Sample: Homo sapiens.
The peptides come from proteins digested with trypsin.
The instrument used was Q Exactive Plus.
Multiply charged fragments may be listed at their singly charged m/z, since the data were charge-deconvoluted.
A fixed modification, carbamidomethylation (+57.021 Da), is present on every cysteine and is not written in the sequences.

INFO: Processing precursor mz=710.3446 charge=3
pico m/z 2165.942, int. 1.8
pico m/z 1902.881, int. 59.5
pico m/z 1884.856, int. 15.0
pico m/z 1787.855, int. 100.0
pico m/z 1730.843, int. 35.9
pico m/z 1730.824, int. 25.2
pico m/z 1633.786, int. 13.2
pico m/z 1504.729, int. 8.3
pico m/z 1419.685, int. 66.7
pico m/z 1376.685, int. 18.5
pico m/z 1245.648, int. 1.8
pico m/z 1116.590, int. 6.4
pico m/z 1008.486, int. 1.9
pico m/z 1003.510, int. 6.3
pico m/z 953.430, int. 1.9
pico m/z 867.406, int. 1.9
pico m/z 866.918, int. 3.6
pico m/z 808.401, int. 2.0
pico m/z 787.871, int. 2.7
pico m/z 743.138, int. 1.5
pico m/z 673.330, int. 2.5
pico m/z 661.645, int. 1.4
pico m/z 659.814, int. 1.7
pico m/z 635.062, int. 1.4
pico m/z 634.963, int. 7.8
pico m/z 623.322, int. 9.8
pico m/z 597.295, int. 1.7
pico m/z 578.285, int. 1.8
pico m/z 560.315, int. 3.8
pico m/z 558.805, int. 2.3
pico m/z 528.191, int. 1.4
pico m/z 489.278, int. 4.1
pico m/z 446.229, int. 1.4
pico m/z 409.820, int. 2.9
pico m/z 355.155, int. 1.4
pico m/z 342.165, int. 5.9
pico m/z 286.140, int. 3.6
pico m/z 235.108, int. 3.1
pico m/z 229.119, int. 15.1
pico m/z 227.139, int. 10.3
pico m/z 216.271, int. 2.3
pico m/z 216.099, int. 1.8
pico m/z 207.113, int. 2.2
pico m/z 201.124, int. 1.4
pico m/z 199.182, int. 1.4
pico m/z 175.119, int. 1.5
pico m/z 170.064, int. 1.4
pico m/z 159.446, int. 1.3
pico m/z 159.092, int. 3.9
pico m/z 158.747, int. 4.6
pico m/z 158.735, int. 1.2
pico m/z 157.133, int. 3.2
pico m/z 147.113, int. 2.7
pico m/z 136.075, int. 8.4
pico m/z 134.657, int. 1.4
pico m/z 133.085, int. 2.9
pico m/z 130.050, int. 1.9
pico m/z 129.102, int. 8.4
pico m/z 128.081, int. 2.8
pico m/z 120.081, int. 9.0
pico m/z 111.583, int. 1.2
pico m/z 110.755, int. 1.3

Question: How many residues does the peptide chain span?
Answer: Residues: 20.

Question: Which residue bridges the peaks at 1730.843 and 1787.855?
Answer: Observed 57.012, residue mass 57.021, matched to glycine (G).

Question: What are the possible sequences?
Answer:
  [+42.0106]-ALDGPEQMELEEGKAGSGLR - almost certain, 99%

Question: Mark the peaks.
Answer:
y17	1787.855
y18	1902.881
y16	1730.843
y13	1376.685
internal LD	229.119
y18-H2O	1884.856
y15	1633.786
b2	227.139
y12++	623.322
y14	1504.729
y18+++	634.963
y11	1116.590
y10	1003.510
b3	342.165
y5	489.278
y6	560.315
internal LDG	286.140
y11++	558.805
y15-H2O++	808.401
y19++	1008.486
y12	1245.648
internal AGS	216.099
y1	175.119
internal LD-CO	201.124